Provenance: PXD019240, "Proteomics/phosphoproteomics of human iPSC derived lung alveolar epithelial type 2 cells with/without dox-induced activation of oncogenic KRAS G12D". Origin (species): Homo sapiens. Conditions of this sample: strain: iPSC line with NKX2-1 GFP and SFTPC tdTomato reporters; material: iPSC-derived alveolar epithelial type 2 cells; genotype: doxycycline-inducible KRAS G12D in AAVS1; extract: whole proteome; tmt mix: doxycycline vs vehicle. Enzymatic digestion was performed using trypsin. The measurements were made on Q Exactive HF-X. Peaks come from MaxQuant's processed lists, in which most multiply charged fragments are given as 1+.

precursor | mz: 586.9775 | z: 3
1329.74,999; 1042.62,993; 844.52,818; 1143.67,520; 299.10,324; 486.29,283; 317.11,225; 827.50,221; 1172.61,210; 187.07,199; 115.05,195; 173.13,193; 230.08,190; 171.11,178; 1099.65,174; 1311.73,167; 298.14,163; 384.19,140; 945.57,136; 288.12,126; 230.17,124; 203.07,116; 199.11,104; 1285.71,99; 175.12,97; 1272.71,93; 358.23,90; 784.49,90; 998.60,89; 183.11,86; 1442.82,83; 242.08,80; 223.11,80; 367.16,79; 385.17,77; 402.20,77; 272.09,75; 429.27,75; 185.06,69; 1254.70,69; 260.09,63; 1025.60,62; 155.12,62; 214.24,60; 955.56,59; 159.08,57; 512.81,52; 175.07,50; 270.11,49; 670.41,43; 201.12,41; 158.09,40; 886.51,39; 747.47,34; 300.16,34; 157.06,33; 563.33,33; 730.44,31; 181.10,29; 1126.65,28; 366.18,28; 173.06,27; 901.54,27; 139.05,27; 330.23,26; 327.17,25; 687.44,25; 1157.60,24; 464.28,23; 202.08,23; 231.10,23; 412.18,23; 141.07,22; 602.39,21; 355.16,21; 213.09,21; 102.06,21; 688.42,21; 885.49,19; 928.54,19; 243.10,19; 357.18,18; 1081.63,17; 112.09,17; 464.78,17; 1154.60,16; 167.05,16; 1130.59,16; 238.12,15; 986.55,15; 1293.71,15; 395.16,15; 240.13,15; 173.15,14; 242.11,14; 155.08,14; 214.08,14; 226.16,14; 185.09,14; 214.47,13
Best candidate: GGDSIGETPTPGASK(tmt)R [0.99]
Mods: a TMT 6/10/11-plex tag on K15
Elemental formula: C70[13C]4H124N21[15N]O27
Calculated mass: 1757.9111 Da
Error: -0.2 ppm
Intensity explained: 73%
From protein: Splicing factor 3B subunit 1 (SF3B1, O75533)
Order not shown by the fragments: G12-K15
Peak annotations:
mz,ion
1329.74,y_11
1042.62,y_8
844.52,y_6
1143.67,y_9
299.10,b_4-H2O
317.11,b_4
827.50,y_6-NH3
187.07,internal-GE
115.05,b_2
173.13,internal-SI-CO
230.08,b_3
171.11,internal-IG
1311.73,y_11-H2O
945.57,y_7
230.17,tag ion
203.07,internal-DS
199.11,internal-TP
175.12,y_1
1272.71,y_10
183.11,internal-SI-H2O
1442.82,y_12
242.08,internal-GDS-H2O
385.17,internal-GETP
185.06,internal-DS-H2O
1254.70,y_10-H2O
260.09,internal-GDS
1025.60,y_8-NH3
159.08,internal-AS
512.81,y_8-H2O^2
175.07,internal-DS-CO
670.41,internal-PGASK(tmt)
201.12,internal-SI
158.09,y_1-NH3
747.47,y_5
300.16,internal-IGE
563.33,y_9-H2O^2
730.44,y_5-NH3
181.10,internal-TP-H2O
1126.65,y_9-NH3
173.06,internal-GD
327.17,internal-TPGA
464.28,y_7-H2O^2
202.08,a_3
231.10,internal-ET
412.18,b_5-H2O
141.07,internal-AS-H2O
602.39,y_3-NH3
213.09,internal-ET-H2O
102.06,Imm-E
928.54,y_7-NH3
112.09,Imm-R-NH3
464.78,y_7-NH3^2
155.08,internal-PG